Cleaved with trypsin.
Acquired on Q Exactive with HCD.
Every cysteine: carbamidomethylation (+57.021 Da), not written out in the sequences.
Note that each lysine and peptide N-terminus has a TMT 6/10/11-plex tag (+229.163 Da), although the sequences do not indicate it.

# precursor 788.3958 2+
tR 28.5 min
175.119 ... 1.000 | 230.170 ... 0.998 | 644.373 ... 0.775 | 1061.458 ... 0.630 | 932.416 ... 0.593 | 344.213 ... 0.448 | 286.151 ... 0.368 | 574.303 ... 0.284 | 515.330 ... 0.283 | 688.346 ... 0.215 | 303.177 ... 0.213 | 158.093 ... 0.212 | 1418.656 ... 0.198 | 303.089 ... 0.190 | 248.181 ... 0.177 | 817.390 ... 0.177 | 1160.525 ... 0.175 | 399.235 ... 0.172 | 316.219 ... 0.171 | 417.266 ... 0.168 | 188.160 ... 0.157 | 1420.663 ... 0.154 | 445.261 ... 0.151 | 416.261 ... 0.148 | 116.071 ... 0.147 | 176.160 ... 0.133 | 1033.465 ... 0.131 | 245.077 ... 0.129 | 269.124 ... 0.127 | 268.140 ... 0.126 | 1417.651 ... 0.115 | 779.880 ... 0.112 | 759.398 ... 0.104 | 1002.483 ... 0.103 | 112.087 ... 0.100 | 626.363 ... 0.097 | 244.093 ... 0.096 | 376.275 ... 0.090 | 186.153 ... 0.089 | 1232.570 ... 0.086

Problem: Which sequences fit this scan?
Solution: NTENEDEVIQR
Match probability: 0.99

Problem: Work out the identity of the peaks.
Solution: Imm-R-17 = 112.087 | y_1-17 = 158.093 | y_1 = 175.119 | intact tag = 230.170 | int(EN) = 244.093 | int(ED) = 245.077 | y_2-17 = 286.151 | y_2 = 303.177 | a_1 = 316.219 | b_1 = 344.213 | y_3-17 = 399.235 | y_3 = 416.261 | a_2 = 417.266 | b_2 = 445.261 | y_4 = 515.330 | b_3 = 574.303 | y_5-18 = 626.363 | y_5 = 644.373 | b_4 = 688.346 | y_6 = 759.398 | prec-17^2+ = 779.880 | b_5 = 817.390 | b_6 = 932.416 | y_8 = 1002.483 | a_7 = 1033.465 | b_7 = 1061.458 | b_8 = 1160.525 | y_10 = 1232.570

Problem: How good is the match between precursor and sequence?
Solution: Calculated m/z: 788.3942; error: +2.0 ppm.

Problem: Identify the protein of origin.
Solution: Rab GTPase activator, putative (PF3D7_1467900, Q8IKF8), residues 1018 to 1028.

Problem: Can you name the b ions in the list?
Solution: b1, b2, b3, b4, b5, b6, b7 and b8.

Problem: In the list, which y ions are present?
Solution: y1, y2, y3, y4, y5, y6, y8 and y10.